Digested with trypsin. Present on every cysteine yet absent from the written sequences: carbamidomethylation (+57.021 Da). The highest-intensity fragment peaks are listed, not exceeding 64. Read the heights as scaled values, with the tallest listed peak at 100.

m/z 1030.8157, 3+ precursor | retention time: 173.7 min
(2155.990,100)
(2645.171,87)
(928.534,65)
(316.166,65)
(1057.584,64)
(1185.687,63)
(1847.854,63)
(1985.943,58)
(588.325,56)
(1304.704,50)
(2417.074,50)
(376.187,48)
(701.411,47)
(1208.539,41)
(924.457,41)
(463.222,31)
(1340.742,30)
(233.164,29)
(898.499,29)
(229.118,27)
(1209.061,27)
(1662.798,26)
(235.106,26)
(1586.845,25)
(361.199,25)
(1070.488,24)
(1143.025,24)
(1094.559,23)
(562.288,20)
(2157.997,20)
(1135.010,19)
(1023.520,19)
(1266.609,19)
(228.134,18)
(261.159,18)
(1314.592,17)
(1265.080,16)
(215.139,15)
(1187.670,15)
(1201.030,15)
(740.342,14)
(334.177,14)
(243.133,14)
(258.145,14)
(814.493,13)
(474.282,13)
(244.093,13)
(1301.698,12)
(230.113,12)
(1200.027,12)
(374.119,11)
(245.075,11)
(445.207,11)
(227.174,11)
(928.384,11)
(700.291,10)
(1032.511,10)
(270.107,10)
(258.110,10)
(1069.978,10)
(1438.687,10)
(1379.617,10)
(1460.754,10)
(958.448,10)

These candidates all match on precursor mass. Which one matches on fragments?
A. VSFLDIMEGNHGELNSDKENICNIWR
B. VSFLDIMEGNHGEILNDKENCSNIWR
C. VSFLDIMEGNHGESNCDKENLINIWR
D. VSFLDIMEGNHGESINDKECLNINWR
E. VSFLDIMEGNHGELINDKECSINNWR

VSFLDIMEGNHGESNCDKENLINIWR, listed as C. Tally of matched b and y ions: 11 for A, 11 for B, 16 for C, 10 for D and 9 for E.

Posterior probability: 99%
Identified fragments: {"int LI": 227.174, "int NL": 228.134, "int LD": 229.118, "int FL-CO": 233.164, "int SF": 235.106, "int EN": 244.093, "int KE": 258.145, "int FL": 261.159, "b3-H2O+": 316.166, "b3+": 334.177, "y2+": 361.199, "int FLD": 376.187, "int SFLD": 463.222, "y3+": 474.282, "b5+": 562.288, "y4+": 588.325, "y5+": 701.411, "y6+": 814.493, "y7+": 928.534, "y8+": 1057.584, "y18-NH3++": 1069.978, "y18-NH3++ isotope": 1070.488, "y19++": 1143.025, "y9+": 1185.687, "y20-NH3++": 1200.027, "y20++": 1208.539, "y21++": 1265.080, "y11+": 1460.754, "y15+": 1847.854, "y18+": 2155.990}